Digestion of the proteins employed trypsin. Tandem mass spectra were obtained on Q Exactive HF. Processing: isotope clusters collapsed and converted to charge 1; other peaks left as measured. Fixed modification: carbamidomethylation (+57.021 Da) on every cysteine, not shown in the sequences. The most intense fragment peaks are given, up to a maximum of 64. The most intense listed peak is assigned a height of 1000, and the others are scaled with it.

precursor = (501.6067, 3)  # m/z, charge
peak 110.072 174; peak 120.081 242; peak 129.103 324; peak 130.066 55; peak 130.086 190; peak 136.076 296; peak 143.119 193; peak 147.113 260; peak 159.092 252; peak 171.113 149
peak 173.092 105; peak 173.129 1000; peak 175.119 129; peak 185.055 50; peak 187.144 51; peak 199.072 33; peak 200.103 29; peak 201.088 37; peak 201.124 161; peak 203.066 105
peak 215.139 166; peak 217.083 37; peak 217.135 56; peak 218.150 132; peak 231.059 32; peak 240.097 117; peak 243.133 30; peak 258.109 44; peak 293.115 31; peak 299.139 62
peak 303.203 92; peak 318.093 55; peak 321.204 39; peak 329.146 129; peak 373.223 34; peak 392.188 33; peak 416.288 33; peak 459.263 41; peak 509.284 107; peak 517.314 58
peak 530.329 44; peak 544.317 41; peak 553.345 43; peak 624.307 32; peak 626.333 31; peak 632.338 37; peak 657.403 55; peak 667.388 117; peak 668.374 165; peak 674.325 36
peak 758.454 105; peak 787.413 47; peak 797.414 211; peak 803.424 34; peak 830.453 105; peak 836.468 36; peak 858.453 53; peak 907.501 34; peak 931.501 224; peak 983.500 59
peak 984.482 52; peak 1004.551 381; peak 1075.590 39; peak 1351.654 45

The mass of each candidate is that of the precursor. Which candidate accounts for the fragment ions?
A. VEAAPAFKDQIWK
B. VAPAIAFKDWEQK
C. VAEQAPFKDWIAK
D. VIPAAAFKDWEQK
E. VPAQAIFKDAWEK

Final answer: C, VAEQAPFKDWIAK. b and y ions matched to peaks: 1 for A, 2 for B, 8 for C, 1 for D and 1 for E.

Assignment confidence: firm, 99%
Fragment ions: 120.081 imm F | 129.103 y1-H2O | 130.086 y1-NH3 | 143.119 a2 | 147.113 y1 | 159.092 imm W | 171.113 b2 | 201.124 y2-NH3 | 218.150 y2 | 329.146 int(AEQ) | 373.223 int(PFK) | 517.314 y4 | 632.338 y5 | 674.325 int(PFKDW) | 787.413 int(PFKDWI) | 907.501 y7 | 1004.551 y8 | 1075.590 y9